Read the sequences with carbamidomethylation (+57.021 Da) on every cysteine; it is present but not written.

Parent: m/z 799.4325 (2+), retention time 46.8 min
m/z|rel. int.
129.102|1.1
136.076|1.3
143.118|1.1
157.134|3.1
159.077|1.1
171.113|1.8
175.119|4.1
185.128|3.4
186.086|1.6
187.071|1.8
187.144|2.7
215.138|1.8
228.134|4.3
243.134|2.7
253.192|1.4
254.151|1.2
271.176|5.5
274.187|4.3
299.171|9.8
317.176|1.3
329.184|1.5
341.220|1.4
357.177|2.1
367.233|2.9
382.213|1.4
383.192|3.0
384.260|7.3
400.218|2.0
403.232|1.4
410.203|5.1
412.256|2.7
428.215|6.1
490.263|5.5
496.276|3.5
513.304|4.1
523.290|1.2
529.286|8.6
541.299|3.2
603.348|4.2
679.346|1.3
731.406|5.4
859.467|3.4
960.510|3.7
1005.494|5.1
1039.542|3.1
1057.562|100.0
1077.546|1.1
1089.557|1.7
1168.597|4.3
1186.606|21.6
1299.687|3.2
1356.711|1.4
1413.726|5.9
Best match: LAGGLEPTQQLSEVR
Estimated probability: 0.99
Mods: none
Elemental formula: C68H116N20O24
Calculated monoisotopic mass: 1596.8471 Da
Matched intensity: 83%
Bond coverage: 13 of 14
Source protein: DNA repair protein rad9 (SMACR_01904, A0A8S8ZY72)
Taxon: Sordaria macrospora
Order taken from the database: L1-A2
Identified fragments: 1057.562 = y9 | 1186.606 = y10 | 299.171 = b4 | 529.286 = y9(2+) | 384.260 = a5 | 1413.726 = y13 | 271.176 = a4 | 490.263 = y4 | 731.406 = y6 | 228.134 = GGL internal | 1168.597 = y10-H2O | 274.187 = y2 | 603.348 = y5 | 175.119 = y1 | 513.304 = a6 | 960.510 = y8 | 859.467 = y7 | 185.128 = b2 | 541.299 = b6 | 1299.687 = y11 | 157.134 = a2 | 243.134 = LE internal | 412.256 = b5 | 357.177 = GGLE internal | 215.138 = LE-CO internal | 171.113 = GL internal | 186.086 = AGG internal | 329.184 = QLS internal | 403.232 = y3 | 1356.711 = y12 | 523.290 = b6-H2O | 143.118 = GL-CO internal

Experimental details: Species: Sordaria macrospora. The protease used was trypsin.